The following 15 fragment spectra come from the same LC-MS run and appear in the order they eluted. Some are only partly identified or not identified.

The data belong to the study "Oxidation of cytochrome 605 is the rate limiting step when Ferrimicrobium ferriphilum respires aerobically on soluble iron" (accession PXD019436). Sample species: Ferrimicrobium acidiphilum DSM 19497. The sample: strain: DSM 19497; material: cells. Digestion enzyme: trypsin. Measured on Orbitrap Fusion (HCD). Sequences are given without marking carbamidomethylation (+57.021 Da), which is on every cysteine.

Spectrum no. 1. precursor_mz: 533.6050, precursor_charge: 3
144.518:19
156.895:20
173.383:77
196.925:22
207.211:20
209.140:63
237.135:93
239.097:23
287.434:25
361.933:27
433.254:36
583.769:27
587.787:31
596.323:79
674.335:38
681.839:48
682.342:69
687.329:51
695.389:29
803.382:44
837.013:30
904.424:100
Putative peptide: HVPVYVTESM(ox)VGHK
How sure: 90%
Interpreted peaks: 209.140 -> a2; 237.135 -> b2; 433.254 -> b4; 583.769 -> y10 2+; 596.323 -> b5; 674.335 -> y6; 681.839 -> y12 2+; 682.342 -> y12 2+ isotope; 695.389 -> b6; 803.382 -> y7; 904.424 -> y8

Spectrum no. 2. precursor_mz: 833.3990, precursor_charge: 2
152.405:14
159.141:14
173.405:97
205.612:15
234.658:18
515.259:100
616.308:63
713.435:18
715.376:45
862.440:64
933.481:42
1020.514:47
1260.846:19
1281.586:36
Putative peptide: GVVENM(ox)SAFVTPGGER
How sure: 90%
Interpreted peaks: 515.259 -> y5; 616.308 -> y6; 715.376 -> y7; 862.440 -> y8; 933.481 -> y9; 1020.514 -> y10; 1281.586 -> y12

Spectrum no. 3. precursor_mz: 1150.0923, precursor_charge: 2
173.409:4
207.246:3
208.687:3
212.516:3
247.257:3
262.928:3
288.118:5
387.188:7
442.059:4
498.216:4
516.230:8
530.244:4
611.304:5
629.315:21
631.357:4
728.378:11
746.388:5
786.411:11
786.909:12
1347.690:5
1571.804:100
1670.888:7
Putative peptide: SAEVELVPQSTLAIDDAGEARK
How sure: 90%
Interpreted peaks: 288.118 -> b3; 387.188 -> b4; 498.216 -> b5-H2O; 516.230 -> b5; 611.304 -> b6-H2O; 629.315 -> b6; 631.357 -> y6; 728.378 -> b7; 746.388 -> y7; 786.411 -> y15 2+; 786.909 -> y15 2+ isotope; 1571.804 -> y15; 1670.888 -> y16

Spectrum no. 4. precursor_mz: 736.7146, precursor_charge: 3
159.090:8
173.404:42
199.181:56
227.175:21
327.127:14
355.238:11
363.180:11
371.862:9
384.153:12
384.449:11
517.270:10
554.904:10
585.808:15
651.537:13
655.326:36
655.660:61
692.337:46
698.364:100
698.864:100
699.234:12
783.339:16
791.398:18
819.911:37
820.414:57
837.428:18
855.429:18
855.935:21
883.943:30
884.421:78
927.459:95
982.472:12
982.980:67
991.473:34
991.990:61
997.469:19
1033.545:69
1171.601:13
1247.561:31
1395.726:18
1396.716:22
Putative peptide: LIQSGAGWPQHPVGGSYLANR
How sure: 99%
Interpreted peaks: 159.090 -> imm(W); 199.181 -> a2; 227.175 -> b2; 355.238 -> b3; 363.180 -> int. PQH; 517.270 -> y10 2+; 585.808 -> y11 2+; 698.364 -> y13 2+; 698.864 -> y13 2+ isotope; 791.398 -> y14 2+; 819.911 -> y15 2+; 820.414 -> y15 2+ isotope; 837.428 -> y8; 855.429 -> y16 2+; 855.935 -> y16 2+ isotope; 883.943 -> y17 2+; 927.459 -> y18 2+; 982.472 -> y19-H2O 2+; 982.980 -> y19-NH3 2+; 991.473 -> y19 2+; 1033.545 -> y10; 1395.726 -> y13

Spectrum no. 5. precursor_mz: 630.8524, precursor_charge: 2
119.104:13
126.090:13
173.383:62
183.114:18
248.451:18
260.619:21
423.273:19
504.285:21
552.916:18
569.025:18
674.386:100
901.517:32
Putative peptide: VLM(ox)NLGIDLTR
How sure: 90%
Interpreted peaks: 504.285 -> y4; 674.386 -> y6; 901.517 -> y8

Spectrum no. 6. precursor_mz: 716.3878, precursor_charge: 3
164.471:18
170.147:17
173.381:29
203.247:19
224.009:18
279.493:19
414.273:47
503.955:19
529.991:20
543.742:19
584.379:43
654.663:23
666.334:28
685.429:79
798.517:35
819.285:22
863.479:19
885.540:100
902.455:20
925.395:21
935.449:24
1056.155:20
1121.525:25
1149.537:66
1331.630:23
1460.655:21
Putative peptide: NLSYHGTTFGALSLTGLPGIK
How sure: 90%
Interpreted peaks: 414.273 -> y4; 584.379 -> y6; 666.334 -> b13-H2O 2+; 685.429 -> y7; 798.517 -> y8; 885.540 -> y9; 1149.537 -> b11; 1331.630 -> b13-H2O

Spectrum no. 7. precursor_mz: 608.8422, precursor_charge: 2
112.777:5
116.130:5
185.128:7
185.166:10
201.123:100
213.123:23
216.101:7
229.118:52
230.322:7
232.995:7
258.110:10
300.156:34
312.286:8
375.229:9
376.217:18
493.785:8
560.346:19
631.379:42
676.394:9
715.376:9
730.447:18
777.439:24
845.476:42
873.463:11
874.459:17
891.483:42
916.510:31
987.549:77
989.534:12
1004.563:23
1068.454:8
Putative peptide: (ac)-AVINTTSDLLK
How sure: 90%
Interpreted peaks: 185.128 -> a2; 213.123 -> b2; 493.785 -> y9-H2O 2+; 676.394 -> y6; 777.439 -> y7; 873.463 -> y8-H2O; 874.459 -> y8-NH3; 891.483 -> y8; 987.549 -> y9-NH3; 1004.563 -> y9
Further peaks fit a co-eluting peptide: DIAADVAAITGAK (2+), giving 229.118 -> b2; 300.156 -> b3; 560.346 -> y6; 631.379 -> y7; 730.447 -> y8; 845.476 -> y9; 916.510 -> y10

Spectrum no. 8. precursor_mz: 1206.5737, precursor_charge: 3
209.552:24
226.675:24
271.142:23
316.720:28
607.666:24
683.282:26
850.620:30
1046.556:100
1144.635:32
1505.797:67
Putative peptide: VDLTGQHPM(ox)IWASDASEEEPTYTADAVIVATGAR
How sure: 60%
Other candidates: another sequence or form - 40%
Interpreted peaks: 1144.635 -> y12; 1505.797 -> y15

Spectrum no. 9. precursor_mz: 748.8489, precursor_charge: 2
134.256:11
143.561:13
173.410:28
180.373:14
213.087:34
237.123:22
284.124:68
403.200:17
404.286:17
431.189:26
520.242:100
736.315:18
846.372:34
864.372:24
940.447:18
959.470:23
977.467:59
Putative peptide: QVEEGASYIPDAFA
How sure: 60%
Other candidates: another sequence or form - 40%
Interpreted peaks: 213.087 -> int. PD; 237.123 -> y2; 284.124 -> int. PDA; 520.242 -> y5; 846.372 -> b8-H2O; 864.372 -> b8; 977.467 -> b9

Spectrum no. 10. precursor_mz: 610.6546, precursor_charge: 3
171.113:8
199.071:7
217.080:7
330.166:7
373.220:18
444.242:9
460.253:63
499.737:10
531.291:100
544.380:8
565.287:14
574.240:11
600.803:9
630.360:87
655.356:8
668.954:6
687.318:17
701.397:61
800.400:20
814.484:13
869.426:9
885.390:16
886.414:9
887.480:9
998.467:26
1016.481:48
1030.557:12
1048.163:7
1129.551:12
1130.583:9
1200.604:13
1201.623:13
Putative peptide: LTDEDLLSELAVASPTR
How sure: 99%
Interpreted peaks: 171.113 -> int. AV; 199.071 -> int. TD-H2O; 217.080 -> int. TD; 330.166 -> b3; 373.220 -> y3; 460.253 -> y4; 531.291 -> y5; 574.240 -> b5; 630.360 -> y6; 687.318 -> b6; 701.397 -> y7; 800.400 -> b7; 814.484 -> y8; 869.426 -> b8-H2O; 998.467 -> b9-H2O; 1016.481 -> b9; 1030.557 -> y10; 1200.604 -> b11

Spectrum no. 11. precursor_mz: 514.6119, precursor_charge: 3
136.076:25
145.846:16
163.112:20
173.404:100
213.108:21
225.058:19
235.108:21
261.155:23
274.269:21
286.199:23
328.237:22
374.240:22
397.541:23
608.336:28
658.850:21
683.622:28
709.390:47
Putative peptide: IIDFSSGLTYALGGK
How sure: 90%
Interpreted peaks: 136.076 -> imm(Y); 261.155 -> y3; 374.240 -> y4; 608.336 -> y6; 709.390 -> y7

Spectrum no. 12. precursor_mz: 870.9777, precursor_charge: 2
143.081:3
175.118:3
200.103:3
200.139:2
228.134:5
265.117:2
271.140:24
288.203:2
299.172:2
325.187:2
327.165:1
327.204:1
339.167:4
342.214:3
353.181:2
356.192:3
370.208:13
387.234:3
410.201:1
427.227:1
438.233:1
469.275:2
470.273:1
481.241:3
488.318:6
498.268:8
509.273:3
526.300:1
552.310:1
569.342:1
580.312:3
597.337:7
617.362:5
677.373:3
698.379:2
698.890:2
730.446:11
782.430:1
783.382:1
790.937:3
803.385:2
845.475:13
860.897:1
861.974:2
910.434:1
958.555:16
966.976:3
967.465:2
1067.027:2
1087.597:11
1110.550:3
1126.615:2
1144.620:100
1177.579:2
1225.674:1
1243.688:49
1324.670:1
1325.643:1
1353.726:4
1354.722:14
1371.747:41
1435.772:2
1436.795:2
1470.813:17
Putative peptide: AAQVQVGELDIESLLR
How sure: 99%
Interpreted peaks: 143.081 -> b2; 175.118 -> y1; 200.103 -> int. AQ; 200.139 -> int. QV-CO; 228.134 -> int. QV; 271.140 -> b3; 288.203 -> y2; 299.172 -> int. AQV; 327.204 -> int. VQV; 342.214 -> a4; 353.181 -> b4-NH3; 356.192 -> int. QVQ; 370.208 -> b4; 427.227 -> int. AQVQ; 470.273 -> a5; 481.241 -> b5-NH3; 488.318 -> y4; 498.268 -> b5; 569.342 -> a6; 580.312 -> b6-NH3; 597.337 -> b6; 617.362 -> y5; 677.373 -> y12-H2O 2+; 730.446 -> y6; 790.937 -> y14-H2O 2+; 845.475 -> y7; 861.974 -> prec-H2O 2+; 958.555 -> y8; 1087.597 -> y9; 1126.615 -> y10-H2O; 1144.620 -> y10; 1225.674 -> y11-H2O; 1243.688 -> y11; 1353.726 -> y12-H2O; 1354.722 -> y12-NH3; 1371.747 -> y12; 1470.813 -> y13

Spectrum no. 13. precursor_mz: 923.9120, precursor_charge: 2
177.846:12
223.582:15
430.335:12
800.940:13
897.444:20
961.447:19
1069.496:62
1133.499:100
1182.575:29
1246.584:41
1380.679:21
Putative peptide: AEGDDLLGDAYEYLM(ox)R
How sure: 60%
Other candidates: another sequence or form - 40%
Interpreted peaks: 897.444 -> y7-CH4SO; 961.447 -> y7; 1069.496 -> y9-CH4SO; 1133.499 -> y9; 1182.575 -> y10-CH4SO; 1246.584 -> y10

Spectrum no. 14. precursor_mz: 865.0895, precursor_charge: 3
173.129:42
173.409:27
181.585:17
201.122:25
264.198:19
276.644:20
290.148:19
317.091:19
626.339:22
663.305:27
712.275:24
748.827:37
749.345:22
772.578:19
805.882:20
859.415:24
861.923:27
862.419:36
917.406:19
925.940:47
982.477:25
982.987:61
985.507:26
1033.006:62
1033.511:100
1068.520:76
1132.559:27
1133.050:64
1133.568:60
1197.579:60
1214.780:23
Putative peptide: SLEQATIQLLGDDRLIDCFDDR
How sure: 90%
Interpreted peaks: 173.129 -> a2; 201.122 -> b2; 290.148 -> y2; 712.275 -> y5; 748.827 -> y12 2+; 859.415 -> prec-NH3 3+; 861.923 -> y14 2+; 862.419 -> y14 2+ isotope; 925.940 -> y15 2+; 982.477 -> y16 2+; 1033.006 -> y17 2+; 1033.511 -> y17 2+ isotope; 1068.520 -> y18 2+; 1132.559 -> y19 2+

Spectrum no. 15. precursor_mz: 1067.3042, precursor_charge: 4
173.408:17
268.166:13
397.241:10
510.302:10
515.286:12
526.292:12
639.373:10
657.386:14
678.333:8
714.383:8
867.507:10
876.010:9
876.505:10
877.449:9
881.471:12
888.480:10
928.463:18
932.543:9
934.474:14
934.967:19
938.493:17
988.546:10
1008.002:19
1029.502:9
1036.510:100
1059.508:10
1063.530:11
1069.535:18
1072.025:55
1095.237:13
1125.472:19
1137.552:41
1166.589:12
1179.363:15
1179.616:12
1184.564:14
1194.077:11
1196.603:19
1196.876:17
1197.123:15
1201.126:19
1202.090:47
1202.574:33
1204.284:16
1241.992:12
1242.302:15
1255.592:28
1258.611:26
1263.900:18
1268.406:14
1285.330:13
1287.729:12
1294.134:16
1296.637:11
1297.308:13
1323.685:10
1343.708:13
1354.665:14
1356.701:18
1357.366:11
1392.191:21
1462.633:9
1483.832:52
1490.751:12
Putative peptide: SLTLELLNTSSKPVPVAIEMAGFNGTLQVADMGPMHIVER
How sure: 90%
Interpreted peaks: 268.166 -> int. PVA; 397.241 -> b4-H2O; 526.292 -> b5-H2O; 639.373 -> b6-H2O; 657.386 -> b6; 867.507 -> b17-NH3 2+; 876.010 -> b17 2+; 876.505 -> b17 2+ isotope; 877.449 -> y16 2+; 881.471 -> y7; 928.463 -> y26 3+; 932.543 -> b18 2+; 934.474 -> y17 2+; 934.967 -> y17 2+ isotope; 938.493 -> y8; 988.546 -> b19-NH3 2+; 1008.002 -> y18 2+; 1036.510 -> y19 2+; 1063.530 -> y20-NH3 2+; 1069.535 -> y9; 1072.025 -> y20 2+; 1137.552 -> y21 2+; 1184.564 -> y10; 1202.090 -> y22 2+; 1255.592 -> y11; 1258.611 -> y23 2+; 1287.729 -> b12; 1294.134 -> y24 2+; 1354.665 -> y12; 1392.191 -> y26 2+; 1483.832 -> b14